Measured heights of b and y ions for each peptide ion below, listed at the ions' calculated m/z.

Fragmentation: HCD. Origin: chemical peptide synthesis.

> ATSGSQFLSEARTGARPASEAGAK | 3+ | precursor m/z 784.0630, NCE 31
peak_mz = 147.113 ab = 17 id = y1
peak_mz = 173.092 ab = 22 id = b2
peak_mz = 346.208 ab = 11 id = y4
peak_mz = 671.863 ab = 11 id = y14^2
peak_mz = 779.900 ab = 17 id = y16^2
peak_mz = 836.442 ab = 22 id = y17^2
peak_mz = 909.977 ab = 28 id = y18^2
peak_mz = 974.006 ab = 17 id = y19^2
peak_mz = 1002.990 ab = 17 id = b20^2
peak_mz = 1017.522 ab = 28 id = y20^2
peak_mz = 1038.509 ab = 6 id = b21^2
peak_mz = 1046.032 ab = 44 id = y21^2
peak_mz = 1067.020 ab = 17 id = b22^2
peak_mz = 1089.549 ab = 100 id = y22^2
peak_mz = 1102.538 ab = 17 id = b23^2
peak_mz = 1140.072 ab = 11 id = y23^2

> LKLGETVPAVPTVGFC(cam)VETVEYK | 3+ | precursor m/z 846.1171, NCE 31
peak_mz = 147.113 ab = 18 id = y1
peak_mz = 242.186 ab = 7 id = b2
peak_mz = 310.176 ab = 33 id = y2
peak_mz = 355.270 ab = 2 id = b3
peak_mz = 439.219 ab = 23 id = y3
peak_mz = 455.274 ab = 2 id = b9^2
peak_mz = 504.808 ab = 2 id = b10^2
peak_mz = 514.242 ab = 4 id = y8^2
peak_mz = 538.287 ab = 13 id = y4
peak_mz = 541.334 ab = 11 id = b5
peak_mz = 587.776 ab = 3 id = y9^2
peak_mz = 639.335 ab = 27 id = y5
peak_mz = 642.382 ab = 4 id = b6
peak_mz = 665.821 ab = 8 id = y11^2
peak_mz = 741.451 ab = 63 id = b7
peak_mz = 764.871 ab = 50 id = y13^2
peak_mz = 768.377 ab = 40 id = y6
peak_mz = 867.446 ab = 33 id = y7
peak_mz = 909.540 ab = 60 id = b9
peak_mz = 1008.609 ab = 100 id = b10
peak_mz = 1027.476 ab = 47 id = y8
peak_mz = 1174.545 ab = 22 id = y9
peak_mz = 1206.709 ab = 8 id = b12
peak_mz = 1231.566 ab = 90 id = y10
peak_mz = 1330.635 ab = 25 id = y11
peak_mz = 1431.682 ab = 16 id = y12
peak_mz = 1528.735 ab = 25 id = y13

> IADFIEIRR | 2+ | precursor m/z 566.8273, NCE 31
peak_mz = 175.119 ab = 33 id = y1
peak_mz = 185.128 ab = 10 id = b2
peak_mz = 300.155 ab = 14 id = b3
peak_mz = 331.220 ab = 2 id = y2
peak_mz = 343.719 ab = 4 id = y5^2
peak_mz = 417.253 ab = 100 id = y6^2
peak_mz = 444.304 ab = 11 id = y3
peak_mz = 447.224 ab = 6 id = b4
peak_mz = 474.767 ab = 16 id = y7^2
peak_mz = 510.285 ab = 15 id = y8^2
peak_mz = 573.347 ab = 8 id = y4
peak_mz = 689.350 ab = 3 id = b6
peak_mz = 833.499 ab = 3 id = y6
peak_mz = 948.526 ab = 5 id = y7
peak_mz = 958.536 ab = 11 id = b8
peak_mz = 1019.563 ab = 2 id = y8